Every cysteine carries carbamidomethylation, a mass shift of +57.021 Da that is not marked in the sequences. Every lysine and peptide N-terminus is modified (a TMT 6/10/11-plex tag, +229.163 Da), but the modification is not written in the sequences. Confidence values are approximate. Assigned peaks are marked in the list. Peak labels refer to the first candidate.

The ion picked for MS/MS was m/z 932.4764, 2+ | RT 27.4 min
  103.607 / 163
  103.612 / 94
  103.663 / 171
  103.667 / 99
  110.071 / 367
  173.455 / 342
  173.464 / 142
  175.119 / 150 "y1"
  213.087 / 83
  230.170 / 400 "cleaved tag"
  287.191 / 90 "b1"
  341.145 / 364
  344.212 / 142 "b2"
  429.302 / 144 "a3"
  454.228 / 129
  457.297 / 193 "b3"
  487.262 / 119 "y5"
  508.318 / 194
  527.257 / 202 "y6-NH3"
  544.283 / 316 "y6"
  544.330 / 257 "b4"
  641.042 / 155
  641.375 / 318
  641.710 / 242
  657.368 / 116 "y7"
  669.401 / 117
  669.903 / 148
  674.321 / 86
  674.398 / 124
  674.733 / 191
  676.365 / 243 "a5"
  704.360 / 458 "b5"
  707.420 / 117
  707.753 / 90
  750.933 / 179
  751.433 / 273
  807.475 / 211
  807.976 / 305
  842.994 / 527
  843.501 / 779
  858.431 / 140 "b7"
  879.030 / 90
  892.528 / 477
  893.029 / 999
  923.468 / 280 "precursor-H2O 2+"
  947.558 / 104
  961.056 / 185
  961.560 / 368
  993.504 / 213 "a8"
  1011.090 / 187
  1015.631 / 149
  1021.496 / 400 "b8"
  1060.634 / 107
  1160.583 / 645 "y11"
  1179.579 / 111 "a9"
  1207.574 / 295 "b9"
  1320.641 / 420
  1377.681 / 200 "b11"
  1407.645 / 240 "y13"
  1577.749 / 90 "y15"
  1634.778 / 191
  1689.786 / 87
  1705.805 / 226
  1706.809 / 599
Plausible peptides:
* GGLSCPGYWLGPGASR, probability 99%
PTMs: only the fixed ones
Precursor mass error: +4.4 ppm
Matched intensity: 35%
Cleavages seen: 11 of 15
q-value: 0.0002
From protein: Transmembrane protein 89 (TMEM89, A2RUT3)
Position in protein: 50-65
Taxon: Homo sapiens
Residues the ladder does not order: P6-G7, P12-S15

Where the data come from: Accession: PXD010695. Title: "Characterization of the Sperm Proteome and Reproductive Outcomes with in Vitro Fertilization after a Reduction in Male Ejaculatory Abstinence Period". Source organism: Homo sapiens. Digestion protease: trypsin. The measurements used Orbitrap Fusion as the mass spectrometer and HCD for fragmentation.